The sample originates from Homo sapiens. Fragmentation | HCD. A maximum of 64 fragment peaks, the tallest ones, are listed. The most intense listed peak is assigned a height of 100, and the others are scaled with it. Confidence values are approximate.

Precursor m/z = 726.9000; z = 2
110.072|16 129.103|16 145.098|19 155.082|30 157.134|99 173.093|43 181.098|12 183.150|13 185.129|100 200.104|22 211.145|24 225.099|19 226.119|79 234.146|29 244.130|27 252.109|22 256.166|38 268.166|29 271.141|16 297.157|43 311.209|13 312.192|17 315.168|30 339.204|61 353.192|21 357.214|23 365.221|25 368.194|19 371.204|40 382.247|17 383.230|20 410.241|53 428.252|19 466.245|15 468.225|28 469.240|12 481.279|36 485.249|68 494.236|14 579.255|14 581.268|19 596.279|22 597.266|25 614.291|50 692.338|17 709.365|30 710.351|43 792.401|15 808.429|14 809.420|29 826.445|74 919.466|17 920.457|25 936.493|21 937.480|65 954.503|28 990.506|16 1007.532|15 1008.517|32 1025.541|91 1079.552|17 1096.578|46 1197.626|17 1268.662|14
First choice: ALATAAQVLENHSK
P(correct): 90%
Theoretical neutral mass: 1451.7732 Da
Precursor mass error: +8.4 ppm
Share of listed intensity explained: 81%
Cleavages seen: 10 of 13
Species: Homo sapiens
Interpreted peaks: b2 at 185.129, a2 at 157.134, y9 at 1025.541, internal-ATA-18 at 226.119, y7 at 826.445, y4 at 485.249, y8-17 at 937.480, b4-18 at 339.204, b5-18 at 410.241, y5 at 614.291, y10 at 1096.578, internal-AT at 173.093, y6-17 at 710.351, y3 at 371.204, b3 at 256.166, b6-18 at 481.279, y9-17 at 1008.517, internal-ATAA at 315.168, y6-18 at 709.365, internal-AT-18 at 155.082, y2 at 234.146, y7-17 at 809.420, y8 at 954.503, y4-17 at 468.225, internal-ATA at 244.130, y5-17 at 597.266, b4 at 357.214, y5-18 at 596.279, internal-NH at 252.109, internal-AQ at 200.104, y8-18 at 936.493, y3-18 at 353.192, internal-HS at 225.099, b5 at 428.252, internal-AT-28 at 145.098, y11 at 1197.626, y10-17 at 1079.552, internal-AAQ at 271.141, y1-18 at 129.103, immonium H at 110.072, y9-18 at 1007.532, y7-18 at 808.429, y12 at 1268.662, internal-LENH at 494.236, y8-17^2 at 469.240